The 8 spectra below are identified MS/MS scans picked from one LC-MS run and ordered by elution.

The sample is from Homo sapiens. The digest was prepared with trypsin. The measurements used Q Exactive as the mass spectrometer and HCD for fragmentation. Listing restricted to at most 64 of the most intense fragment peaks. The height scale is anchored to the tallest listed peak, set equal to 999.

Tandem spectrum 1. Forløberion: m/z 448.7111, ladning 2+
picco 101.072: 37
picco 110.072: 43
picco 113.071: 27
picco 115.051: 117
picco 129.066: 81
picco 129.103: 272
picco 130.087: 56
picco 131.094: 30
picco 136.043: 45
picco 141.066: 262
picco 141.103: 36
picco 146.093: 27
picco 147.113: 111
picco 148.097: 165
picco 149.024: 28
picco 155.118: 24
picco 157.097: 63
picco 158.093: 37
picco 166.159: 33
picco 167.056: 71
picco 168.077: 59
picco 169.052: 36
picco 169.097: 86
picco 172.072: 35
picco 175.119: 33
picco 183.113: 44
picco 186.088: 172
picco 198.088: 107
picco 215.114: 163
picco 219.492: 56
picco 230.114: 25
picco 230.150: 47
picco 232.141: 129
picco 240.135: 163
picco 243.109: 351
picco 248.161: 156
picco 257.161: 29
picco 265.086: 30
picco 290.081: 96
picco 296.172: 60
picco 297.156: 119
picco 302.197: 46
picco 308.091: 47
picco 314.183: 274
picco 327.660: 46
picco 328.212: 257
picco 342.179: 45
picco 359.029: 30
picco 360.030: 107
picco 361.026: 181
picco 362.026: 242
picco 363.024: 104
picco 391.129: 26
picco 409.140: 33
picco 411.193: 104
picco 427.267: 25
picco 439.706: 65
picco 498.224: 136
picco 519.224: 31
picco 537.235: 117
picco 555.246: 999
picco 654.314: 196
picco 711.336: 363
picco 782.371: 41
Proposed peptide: GGAGVGSM[Dioxidation]TK (prob. 90%)
Backbone bonds with an ion: 8 of 9
Taxon: Homo sapiens
Interpreted peaks: 147.113 [y1], 248.161 [y2], 411.193 [y3], 498.224 [y4], 555.246 [y5], 654.314 [y6], 327.660 [y6 2+], 711.336 [y7], 782.371 [y8], 115.051 [b2], 186.088 [b3], 243.109 [b4], 342.179 [b5], 129.103 [y1-H2O], 130.087 [y1-NH3], 230.150 [y2-H2O], 537.235 [y5-H2O], 168.077 [b3-H2O], 158.093 [a3], 215.114 [a4], 314.183 [a5], 439.706 [parent-H2O 2+], 101.072 [internal GA-CO], 129.066 [internal GA], 157.097 [internal GV], 265.086 [internal M[Dioxidation]T], 290.081 [internal GSM[Dioxidation]-H2O], 308.091 [internal GSM[Dioxidation]], 409.140 [internal GSM[Dioxidation]T]

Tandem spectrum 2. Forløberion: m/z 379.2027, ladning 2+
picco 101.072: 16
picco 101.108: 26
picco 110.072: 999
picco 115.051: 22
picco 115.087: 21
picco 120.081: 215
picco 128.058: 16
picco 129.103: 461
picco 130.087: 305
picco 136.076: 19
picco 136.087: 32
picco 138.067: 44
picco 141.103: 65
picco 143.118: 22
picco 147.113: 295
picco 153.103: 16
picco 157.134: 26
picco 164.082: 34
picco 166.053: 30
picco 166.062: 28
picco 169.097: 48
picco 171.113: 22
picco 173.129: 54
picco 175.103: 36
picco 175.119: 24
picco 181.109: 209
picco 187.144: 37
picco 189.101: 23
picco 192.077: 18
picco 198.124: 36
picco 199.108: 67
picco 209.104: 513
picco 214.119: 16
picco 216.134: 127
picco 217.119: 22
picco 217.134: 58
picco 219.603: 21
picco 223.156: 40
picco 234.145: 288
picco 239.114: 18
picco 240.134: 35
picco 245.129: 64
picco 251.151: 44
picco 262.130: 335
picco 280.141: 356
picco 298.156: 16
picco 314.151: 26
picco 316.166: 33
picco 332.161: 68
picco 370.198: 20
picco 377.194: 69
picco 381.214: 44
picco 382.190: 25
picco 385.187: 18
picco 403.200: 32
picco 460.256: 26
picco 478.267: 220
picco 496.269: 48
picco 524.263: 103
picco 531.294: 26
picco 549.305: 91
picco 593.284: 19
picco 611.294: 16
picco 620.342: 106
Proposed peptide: HAAPFSK (prob. 99%)
Backbone bonds with an ion: 6 of 6
Termini: one end was not made by the enzyme
Interpreted peaks: 147.113 [y1], 234.145 [y2], 381.214 [y3], 478.267 [y4], 549.305 [y5], 620.342 [y6], 209.104 [b2], 280.141 [b3], 377.194 [b4], 189.101 [b4 2+], 524.263 [b5], 611.294 [b6], 129.103 [y1-H2O], 130.087 [y1-NH3], 216.134 [y2-H2O], 217.119 [y2-NH3], 460.256 [y4-H2O], 531.294 [y5-H2O], 262.130 [b3-H2O], 593.284 [b6-H2O], 181.109 [a2], 496.269 [a5], 370.198 [parent-H2O 2+], 141.103 [internal AP-CO], 169.097 [internal AP], 217.134 [internal PF-CO], 240.134 [internal AAP], 245.129 [internal PF], 314.151 [internal PFS-H2O], 316.166 [internal APF], 332.161 [internal PFS], 403.200 [internal APFS], 101.108 [imm K], 110.072 [imm H], 120.081 [imm F]

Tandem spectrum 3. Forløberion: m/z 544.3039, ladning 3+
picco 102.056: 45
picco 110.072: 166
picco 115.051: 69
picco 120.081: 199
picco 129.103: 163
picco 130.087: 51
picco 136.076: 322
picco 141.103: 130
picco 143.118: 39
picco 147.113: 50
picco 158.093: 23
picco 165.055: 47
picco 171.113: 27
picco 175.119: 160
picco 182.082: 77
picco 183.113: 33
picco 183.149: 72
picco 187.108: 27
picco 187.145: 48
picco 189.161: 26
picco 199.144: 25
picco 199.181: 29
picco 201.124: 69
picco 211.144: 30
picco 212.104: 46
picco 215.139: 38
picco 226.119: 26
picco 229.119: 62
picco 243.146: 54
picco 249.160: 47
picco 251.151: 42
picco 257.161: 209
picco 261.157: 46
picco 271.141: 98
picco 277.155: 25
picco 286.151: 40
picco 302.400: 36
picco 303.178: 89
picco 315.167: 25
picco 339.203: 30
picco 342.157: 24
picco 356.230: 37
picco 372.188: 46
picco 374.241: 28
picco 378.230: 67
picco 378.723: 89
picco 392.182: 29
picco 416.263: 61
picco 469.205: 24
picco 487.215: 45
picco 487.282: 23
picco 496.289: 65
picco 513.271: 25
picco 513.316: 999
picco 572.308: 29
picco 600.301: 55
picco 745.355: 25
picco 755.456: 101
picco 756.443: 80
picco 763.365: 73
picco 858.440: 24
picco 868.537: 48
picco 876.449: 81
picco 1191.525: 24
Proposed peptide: K[GG]EDLYLK[GG]PIQR (prob. 85%)
Backbone bonds with an ion: 9 of 10
Taxon: Homo sapiens
Interpreted peaks: 175.119 [y1], 303.178 [y2], 416.263 [y3], 513.316 [y4], 257.161 [y4 2+], 755.456 [y5], 378.230 [y5 2+], 868.537 [y6], 372.188 [b2], 487.215 [b3], 600.301 [b4], 763.365 [b5], 876.449 [b6], 158.093 [y1-NH3], 286.151 [y2-NH3], 496.289 [y4-NH3], 469.205 [b3-H2O], 745.355 [b5-H2O], 858.440 [b6-H2O], 572.308 [a4], 183.149 [internal PI-CO], 201.124 [internal DL-CO], 211.144 [internal PI], 229.119 [internal DL], 249.160 [internal LY-CO], 277.155 [internal LY], 339.203 [internal PIQ], 356.230 [internal LK[GG]], 392.182 [internal DLY], 102.056 [imm E], 136.076 [imm Y]

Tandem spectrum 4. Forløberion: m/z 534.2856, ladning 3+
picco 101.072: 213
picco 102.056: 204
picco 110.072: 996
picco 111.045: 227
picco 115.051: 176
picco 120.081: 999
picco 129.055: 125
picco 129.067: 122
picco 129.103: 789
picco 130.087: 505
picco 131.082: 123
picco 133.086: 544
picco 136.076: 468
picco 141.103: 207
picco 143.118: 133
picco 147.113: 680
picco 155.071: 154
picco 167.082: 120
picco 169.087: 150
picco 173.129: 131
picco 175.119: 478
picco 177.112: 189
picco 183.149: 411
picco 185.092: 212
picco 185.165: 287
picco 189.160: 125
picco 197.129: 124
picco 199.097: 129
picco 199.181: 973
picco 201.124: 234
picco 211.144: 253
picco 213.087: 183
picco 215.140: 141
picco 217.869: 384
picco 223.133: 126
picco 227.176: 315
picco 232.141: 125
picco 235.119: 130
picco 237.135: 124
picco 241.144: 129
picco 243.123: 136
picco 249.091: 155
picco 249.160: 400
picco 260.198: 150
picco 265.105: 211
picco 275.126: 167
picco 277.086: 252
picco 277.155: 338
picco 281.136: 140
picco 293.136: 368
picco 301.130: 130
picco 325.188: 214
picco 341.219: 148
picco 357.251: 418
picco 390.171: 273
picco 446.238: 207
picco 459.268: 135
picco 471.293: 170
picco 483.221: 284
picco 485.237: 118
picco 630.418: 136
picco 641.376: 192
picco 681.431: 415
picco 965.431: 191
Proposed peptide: M[Oxidation]EIATK[GG]DPLNPIK picked at isotope +1 (prob. 99%)
Backbone bonds with an ion: 7 of 12
Taxon: Homo sapiens
Interpreted peaks: 147.113 [y1], 260.198 [y2], 357.251 [y3], 471.293 [y4], 681.431 [y6], 341.219 [y6 2+], 277.086 [b2], 390.171 [b3], 129.103 [y1-H2O], 130.087 [y1-NH3], 213.087 [b2-CH4SO], 249.091 [a2], 102.056 [imm E]

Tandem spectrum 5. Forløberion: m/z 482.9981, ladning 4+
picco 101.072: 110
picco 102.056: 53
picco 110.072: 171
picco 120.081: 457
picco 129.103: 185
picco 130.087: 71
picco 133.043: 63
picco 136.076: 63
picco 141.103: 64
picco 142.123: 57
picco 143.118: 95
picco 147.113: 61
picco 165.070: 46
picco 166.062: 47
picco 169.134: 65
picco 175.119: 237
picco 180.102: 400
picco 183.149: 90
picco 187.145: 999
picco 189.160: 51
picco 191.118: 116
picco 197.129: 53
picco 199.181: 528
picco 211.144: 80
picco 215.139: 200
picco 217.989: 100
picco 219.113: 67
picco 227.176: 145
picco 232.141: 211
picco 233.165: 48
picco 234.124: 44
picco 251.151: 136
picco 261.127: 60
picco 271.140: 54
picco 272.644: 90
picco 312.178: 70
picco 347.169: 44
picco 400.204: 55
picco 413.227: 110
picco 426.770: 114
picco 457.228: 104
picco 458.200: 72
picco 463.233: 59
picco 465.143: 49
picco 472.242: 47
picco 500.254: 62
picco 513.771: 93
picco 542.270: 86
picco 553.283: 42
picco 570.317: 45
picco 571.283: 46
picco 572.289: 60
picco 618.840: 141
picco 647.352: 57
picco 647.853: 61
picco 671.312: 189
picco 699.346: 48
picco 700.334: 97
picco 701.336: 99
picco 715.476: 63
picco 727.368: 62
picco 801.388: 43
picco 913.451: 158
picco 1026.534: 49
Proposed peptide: TILM[Oxidation]C[Carbamidomethyl]GPLIK[GG]EETHR picked at isotope +1 (prob. 99%)
Backbone bonds with an ion: 12 of 14
Taxon: Homo sapiens
Interpreted peaks: 175.119 [y1], 312.178 [y2], 413.227 [y3], 542.270 [y4], 671.312 [y5], 913.451 [y6], 457.228 [y6 2+], 1026.534 [y7], 513.771 [y7 2+], 570.317 [y8 2+], 618.840 [y9 2+], 647.352 [y10 2+], 727.368 [y11 2+], 215.139 [b2], 197.129 [b2-H2O], 187.145 [a2], 102.056 [imm E], 110.072 [imm H], 133.043 [imm C(cam)], 647.853 [y10 2+ iso1]

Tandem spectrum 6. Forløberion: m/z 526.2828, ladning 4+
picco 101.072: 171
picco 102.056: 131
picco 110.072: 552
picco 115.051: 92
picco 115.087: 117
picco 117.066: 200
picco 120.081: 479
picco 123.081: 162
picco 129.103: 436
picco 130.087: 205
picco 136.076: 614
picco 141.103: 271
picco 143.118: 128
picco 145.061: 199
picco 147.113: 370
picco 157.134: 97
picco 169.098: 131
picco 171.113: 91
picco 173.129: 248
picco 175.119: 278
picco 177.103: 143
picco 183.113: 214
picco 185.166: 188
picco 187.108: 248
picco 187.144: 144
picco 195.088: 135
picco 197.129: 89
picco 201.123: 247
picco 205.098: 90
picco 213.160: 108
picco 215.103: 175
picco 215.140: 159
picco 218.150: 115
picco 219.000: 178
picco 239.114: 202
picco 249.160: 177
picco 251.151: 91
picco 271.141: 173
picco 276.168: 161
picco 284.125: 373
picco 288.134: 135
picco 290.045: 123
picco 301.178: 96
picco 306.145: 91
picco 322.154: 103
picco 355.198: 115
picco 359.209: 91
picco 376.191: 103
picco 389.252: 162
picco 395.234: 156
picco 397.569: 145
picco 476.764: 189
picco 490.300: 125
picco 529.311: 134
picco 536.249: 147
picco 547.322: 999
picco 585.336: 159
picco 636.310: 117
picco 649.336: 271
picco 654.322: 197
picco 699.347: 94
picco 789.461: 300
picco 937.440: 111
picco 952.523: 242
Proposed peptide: GSITHGTPADVLYK[GG]GTITR picked at isotope +1 (prob. 99%)
Backbone bonds with an ion: 11 of 18
Taxon: Homo sapiens
Interpreted peaks: 175.119 [y1], 276.168 [y2], 389.252 [y3], 490.300 [y4], 547.322 [y5], 789.461 [y6], 395.234 [y6 2+], 952.523 [y7], 476.764 [y7 2+], 145.061 [b2], 654.322 [b7], 376.191 [b8 2+], 937.440 [b10], 529.311 [y5-H2O], 636.310 [b7-H2O], 117.066 [a2], 284.125 [internal PAD], 110.072 [imm H], 136.076 [imm Y]

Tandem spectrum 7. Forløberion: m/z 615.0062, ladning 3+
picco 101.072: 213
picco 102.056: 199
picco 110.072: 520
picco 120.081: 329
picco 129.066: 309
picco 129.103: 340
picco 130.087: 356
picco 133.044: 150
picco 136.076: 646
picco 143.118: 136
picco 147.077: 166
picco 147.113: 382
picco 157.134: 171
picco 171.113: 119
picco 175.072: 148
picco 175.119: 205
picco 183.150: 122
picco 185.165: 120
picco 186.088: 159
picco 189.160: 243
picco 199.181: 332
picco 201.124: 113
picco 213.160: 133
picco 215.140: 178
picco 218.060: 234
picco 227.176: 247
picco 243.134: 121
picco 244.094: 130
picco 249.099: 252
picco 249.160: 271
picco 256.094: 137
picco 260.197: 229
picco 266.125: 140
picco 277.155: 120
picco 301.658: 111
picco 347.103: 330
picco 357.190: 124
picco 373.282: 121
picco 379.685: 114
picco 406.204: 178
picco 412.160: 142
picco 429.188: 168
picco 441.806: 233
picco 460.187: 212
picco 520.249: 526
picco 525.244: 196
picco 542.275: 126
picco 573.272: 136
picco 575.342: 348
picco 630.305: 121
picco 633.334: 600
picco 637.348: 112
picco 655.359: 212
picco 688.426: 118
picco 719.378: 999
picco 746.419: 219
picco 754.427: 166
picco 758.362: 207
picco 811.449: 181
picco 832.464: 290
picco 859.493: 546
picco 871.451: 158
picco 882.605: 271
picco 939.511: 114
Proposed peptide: QHYLLVGAGAIGC[Carbamidomethyl]ELLK picked at isotope +1 (prob. 99%)
Backbone bonds with an ion: 12 of 16
Taxon: Homo sapiens
Interpreted peaks: 147.113 [y1], 260.197 [y2], 373.282 [y3], 719.378 [y6], 832.464 [y7], 266.125 [b2], 429.188 [b3], 542.275 [b4], 655.359 [b5], 754.427 [b6], 811.449 [b7], 939.511 [b9], 129.103 [y1-H2O], 130.087 [y1-NH3], 249.099 [b2-NH3], 412.160 [b3-NH3], 525.244 [b4-NH3], 637.348 [b5-H2O], 101.072 [a1], 186.088 [internal GAG], 347.103 [internal GC[Carbamidomethyl]E], 460.187 [internal IGC[Carbamidomethyl]E], 102.056 [imm E], 110.072 [imm H], 133.044 [imm C(cam)], 136.076 [imm Y]

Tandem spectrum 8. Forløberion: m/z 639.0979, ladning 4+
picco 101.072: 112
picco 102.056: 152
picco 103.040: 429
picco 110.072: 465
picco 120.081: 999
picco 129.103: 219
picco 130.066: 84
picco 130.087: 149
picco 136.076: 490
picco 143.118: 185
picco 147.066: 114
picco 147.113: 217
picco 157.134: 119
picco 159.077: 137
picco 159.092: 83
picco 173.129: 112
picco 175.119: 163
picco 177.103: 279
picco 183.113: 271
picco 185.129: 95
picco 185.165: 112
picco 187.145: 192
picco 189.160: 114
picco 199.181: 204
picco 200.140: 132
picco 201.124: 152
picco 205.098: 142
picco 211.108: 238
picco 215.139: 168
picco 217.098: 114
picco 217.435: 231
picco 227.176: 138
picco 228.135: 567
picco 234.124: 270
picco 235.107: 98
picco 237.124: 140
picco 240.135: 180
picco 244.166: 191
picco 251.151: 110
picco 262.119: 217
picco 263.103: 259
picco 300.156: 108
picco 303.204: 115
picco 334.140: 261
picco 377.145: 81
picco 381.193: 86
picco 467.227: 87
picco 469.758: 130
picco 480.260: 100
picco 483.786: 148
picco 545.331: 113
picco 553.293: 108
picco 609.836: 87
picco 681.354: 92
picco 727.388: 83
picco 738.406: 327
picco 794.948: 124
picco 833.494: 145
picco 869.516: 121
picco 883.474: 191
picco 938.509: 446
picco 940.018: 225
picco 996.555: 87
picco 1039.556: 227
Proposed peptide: INFDALLK[GG]FSHITPSTQQHLK picked at isotope +1 (prob. 90%)
Backbone bonds with an ion: 7 of 20
Taxon: Homo sapiens
Interpreted peaks: 147.113 [y1], 938.509 [y8], 469.758 [y8 2+], 1039.556 [y9], 883.474 [y14 2+], 940.018 [y15 2+], 996.555 [y16 2+], 228.135 [b2], 129.103 [y1-H2O], 130.087 [y1-NH3], 211.108 [b2-NH3], 200.140 [a2], 300.156 [internal DAL], 334.140 [internal FDA], 377.145 [internal NFD], 101.072 [imm Q], 110.072 [imm H], 120.081 [imm F]